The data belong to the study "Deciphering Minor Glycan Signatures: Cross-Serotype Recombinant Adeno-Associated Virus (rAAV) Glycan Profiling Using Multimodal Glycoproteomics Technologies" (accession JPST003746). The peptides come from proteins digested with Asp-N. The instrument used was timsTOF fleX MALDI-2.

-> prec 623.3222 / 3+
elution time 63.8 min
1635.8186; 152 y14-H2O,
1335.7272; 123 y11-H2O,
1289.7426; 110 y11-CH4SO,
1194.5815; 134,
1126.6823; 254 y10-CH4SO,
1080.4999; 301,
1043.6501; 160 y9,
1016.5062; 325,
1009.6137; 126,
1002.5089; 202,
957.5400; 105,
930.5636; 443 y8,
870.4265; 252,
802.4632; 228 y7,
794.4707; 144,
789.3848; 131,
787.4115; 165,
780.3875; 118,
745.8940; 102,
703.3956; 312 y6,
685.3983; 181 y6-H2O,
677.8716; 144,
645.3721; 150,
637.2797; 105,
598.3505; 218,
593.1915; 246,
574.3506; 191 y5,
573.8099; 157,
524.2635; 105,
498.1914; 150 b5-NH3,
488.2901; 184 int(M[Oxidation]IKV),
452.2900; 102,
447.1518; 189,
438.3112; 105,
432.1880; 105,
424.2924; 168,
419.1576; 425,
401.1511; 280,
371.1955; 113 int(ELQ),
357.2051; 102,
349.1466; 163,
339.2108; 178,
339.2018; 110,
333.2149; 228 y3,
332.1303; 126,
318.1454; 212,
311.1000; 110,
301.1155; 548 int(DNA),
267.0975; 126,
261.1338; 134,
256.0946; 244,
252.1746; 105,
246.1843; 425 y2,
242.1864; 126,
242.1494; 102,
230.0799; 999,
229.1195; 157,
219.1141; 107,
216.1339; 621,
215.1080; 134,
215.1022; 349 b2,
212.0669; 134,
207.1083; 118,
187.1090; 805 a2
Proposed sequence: DVDNAYM[Oxidation]IKVELQSKV (prob. 99%)
Intensity explained: 36% | Cleavages seen: 8 of 15 | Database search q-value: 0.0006 | Precursor neutral mass: 1866.945 Da | Order not fixed by the main ion series: D1-V2, D3-M7, L12-Q13, K15-V16